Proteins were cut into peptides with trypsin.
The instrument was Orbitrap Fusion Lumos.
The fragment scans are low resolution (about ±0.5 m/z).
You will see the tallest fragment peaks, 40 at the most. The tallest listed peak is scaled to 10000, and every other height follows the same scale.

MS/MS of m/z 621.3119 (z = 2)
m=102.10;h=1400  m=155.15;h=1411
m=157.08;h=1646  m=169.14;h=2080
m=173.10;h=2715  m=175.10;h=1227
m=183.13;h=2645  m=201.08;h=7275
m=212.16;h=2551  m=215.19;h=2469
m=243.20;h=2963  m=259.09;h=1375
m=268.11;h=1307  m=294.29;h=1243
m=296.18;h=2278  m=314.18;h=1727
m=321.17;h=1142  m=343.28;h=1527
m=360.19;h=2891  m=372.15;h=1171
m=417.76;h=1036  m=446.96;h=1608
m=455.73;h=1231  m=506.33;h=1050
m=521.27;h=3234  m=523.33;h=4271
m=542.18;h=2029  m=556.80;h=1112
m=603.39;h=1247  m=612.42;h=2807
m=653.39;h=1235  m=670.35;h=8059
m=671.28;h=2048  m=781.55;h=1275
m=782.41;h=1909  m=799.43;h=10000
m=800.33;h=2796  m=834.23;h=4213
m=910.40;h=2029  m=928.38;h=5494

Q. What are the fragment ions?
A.
* 360.19 = y3
* 523.33 = y4
* 670.35 = y5
* 799.43 = y6
* 928.38 = y7
* 521.27 = y8++
* 556.80 = y9++
* 201.08 = b2
* 314.18 = b3
* 343.28 = y3-NH3
* 506.33 = y4-NH3
* 782.41 = y6-NH3
* 910.40 = y7-H2O
* 183.13 = b2-H2O
* 296.18 = b3-H2O
* 102.10 = a1
* 173.10 = a2
* 612.42 = prec-H2O++
* 671.28 = y5 13C
* 800.33 = y6 13C

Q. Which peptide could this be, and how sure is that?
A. {"EALEEFYGRK": "99%"}